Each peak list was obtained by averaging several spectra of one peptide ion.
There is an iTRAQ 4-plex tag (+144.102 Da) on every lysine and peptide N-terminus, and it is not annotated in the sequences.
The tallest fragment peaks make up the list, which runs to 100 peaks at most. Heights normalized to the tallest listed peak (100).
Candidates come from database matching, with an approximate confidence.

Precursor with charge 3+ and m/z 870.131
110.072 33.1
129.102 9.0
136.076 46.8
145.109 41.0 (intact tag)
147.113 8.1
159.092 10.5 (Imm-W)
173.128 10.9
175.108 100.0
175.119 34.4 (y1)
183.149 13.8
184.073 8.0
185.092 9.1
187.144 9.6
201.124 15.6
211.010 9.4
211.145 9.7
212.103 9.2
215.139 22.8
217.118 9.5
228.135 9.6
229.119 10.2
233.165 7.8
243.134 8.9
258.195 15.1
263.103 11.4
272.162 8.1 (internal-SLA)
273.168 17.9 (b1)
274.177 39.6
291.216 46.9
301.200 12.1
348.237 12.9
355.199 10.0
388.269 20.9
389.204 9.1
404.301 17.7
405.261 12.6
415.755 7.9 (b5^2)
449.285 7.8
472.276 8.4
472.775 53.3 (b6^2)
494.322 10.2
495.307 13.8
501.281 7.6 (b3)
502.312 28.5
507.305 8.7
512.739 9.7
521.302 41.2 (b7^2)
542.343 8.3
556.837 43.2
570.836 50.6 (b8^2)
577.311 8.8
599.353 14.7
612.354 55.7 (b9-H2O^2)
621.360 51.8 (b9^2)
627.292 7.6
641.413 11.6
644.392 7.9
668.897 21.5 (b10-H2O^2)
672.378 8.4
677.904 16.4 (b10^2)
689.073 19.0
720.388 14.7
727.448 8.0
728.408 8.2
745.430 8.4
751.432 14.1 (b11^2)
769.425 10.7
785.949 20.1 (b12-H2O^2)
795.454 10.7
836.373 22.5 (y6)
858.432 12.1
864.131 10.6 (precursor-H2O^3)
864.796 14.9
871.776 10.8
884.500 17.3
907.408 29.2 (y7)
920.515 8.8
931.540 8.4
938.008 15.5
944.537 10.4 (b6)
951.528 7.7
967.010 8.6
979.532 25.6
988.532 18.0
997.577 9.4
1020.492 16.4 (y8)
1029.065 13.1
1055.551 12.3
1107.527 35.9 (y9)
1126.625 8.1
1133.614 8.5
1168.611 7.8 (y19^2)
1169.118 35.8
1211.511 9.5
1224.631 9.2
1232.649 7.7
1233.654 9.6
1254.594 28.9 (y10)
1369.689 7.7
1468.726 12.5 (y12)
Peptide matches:
1. QVEGKNPVTIFSLATNEMWR | near certain
Mods: only the fixed ones | Intensity explained: 36% | Cleavages seen: 13 of 19

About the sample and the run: The biological material was derived from Plasmodium falciparum. Note that fragmentation was by HCD.